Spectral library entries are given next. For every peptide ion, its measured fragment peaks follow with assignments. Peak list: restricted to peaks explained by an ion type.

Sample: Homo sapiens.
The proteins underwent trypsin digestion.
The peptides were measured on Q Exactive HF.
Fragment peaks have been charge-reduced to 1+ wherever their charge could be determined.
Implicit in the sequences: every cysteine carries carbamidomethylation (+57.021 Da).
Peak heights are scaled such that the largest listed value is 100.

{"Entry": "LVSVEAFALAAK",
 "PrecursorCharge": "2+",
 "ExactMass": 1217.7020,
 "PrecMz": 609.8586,
 "m_z": [102.055, 120.081, 129.102, 130.087, 147.113, 159.113, 169.097, 185.165, 187.108, 201.124, 213.160, 218.150, 229.118, 282.181, 289.187, 298.139, 300.192, 316.151, 381.249, 387.187, 402.271, 419.193, 473.309, 620.377, 691.415, 802.445, 820.458, 919.525, 1006.558],
 "I": [3.6, 12.5, 11.3, 5.8, 10.1, 17.2, 2.7, 100.0, 11.6, 4.4, 31.0, 5.5, 2.4, 14.9, 8.5, 2.4, 8.7, 3.3, 1.8, 5.0, 7.5, 1.7, 7.8, 13.6, 16.9, 5.4, 43.6, 9.8, 94.7],
 "ann": ["imm. E", "imm. F", "y1-H2O", "y1-NH3", "y1", "VS-CO internal", "VS-H2O internal", "a2", "VS internal", "y2-NH3", "b2", "y2", "VE internal", "b3-H2O", "y3", "SVE-H2O internal", "b3", "SVE internal", "b4-H2O", "SVEA internal", "y4", "EAFA internal", "y5", "y6", "y7", "y8-H2O", "y8", "y9", "y10"]}
Match confidence: almost certain

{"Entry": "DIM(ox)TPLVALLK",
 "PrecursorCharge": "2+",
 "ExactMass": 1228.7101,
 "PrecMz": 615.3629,
 "m_z": [129.102, 130.086, 147.113, 201.123, 229.118, 260.197, 373.281, 376.153, 381.249, 418.783, 444.318, 492.302, 494.334, 543.385, 753.523, 854.572, 937.608, 1001.608],
 "I": [17.1, 8.5, 25.9, 100.0, 26.6, 8.1, 4.5, 19.3, 9.7, 4.6, 15.0, 17.5, 5.8, 4.4, 93.3, 43.5, 15.3, 13.8],
 "ann": ["y1-H2O", "y1-NH3", "y1", "a2", "b2", "y2", "y3", "b3", "PLVA internal", "y8-H2O++", "y4", "y9-H2O++", "PLVAL internal", "y5", "y7", "y8", "y9-CH4SO", "y9"]}
Match confidence: almost certain